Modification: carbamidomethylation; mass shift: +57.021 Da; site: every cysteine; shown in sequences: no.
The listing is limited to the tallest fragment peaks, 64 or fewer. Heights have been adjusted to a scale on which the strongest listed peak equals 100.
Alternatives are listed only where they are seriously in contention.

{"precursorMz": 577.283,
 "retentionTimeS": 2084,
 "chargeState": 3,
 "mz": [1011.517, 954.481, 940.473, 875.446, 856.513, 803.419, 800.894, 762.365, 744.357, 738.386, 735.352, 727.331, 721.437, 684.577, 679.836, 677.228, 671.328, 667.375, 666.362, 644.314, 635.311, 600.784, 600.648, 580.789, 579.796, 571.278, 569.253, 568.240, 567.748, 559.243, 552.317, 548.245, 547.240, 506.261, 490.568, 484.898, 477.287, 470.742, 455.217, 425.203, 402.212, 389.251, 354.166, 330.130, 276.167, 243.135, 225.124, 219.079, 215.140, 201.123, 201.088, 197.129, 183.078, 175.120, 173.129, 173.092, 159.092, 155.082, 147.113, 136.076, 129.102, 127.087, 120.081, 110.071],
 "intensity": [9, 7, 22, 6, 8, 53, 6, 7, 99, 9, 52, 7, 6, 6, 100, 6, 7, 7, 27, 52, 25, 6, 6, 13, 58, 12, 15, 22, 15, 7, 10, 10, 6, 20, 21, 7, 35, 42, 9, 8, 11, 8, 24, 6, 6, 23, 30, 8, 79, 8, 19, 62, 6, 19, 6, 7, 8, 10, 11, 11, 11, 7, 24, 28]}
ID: ELEAEFAHHNYLTR
Probability correct: 0.99
Cleavages seen: 13 of 13; Order taken from the database: none
What each peak is:
| m/z | ion |
|---|---|
| 679.836 | y11++ |
| 744.357 | y12++ |
| 215.140 | a2 |
| 579.796 | y9++ |
| 803.419 | y6 |
| 644.314 | y10++ |
| 735.352 | y12-H2O++ |
| 470.742 | y7++ |
| 225.124 | b2-H2O |
| 110.071 | Imm-H |
| 666.362 | y5 |
| 635.311 | y10-H2O++ |
| 354.166 | b3-H2O |
| 120.081 | Imm-F |
| 243.135 | b2 |
| 940.473 | y7 |
| 506.261 | y8++ |
| 175.120 | y1 |
| 201.088 | EA internal |
| 571.278 | p-H2O+++ |
| 136.076 | Imm-Y |
| 402.212 | y6++ |
| 552.317 | y4 |
| 1011.517 | y8 |
| 425.203 | b4-H2O |
| 389.251 | y3 |
| 671.328 | y11-NH3++ |
| 173.092 | EA-CO internal |
| 276.167 | y2 |
| 183.078 | EA-H2O internal |
| 800.894 | y13++ |
| 330.130 | EAE internal |

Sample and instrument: Taxon: Mus musculus. Sample conditions: material: primary myoblasts; genotype: floxed control (Tnf flox); time: 2 days differentiation; extract: nuclear protein fraction. The enzyme used for digestion was trypsin. Acquired on Orbitrap Exploris 480 with HCD.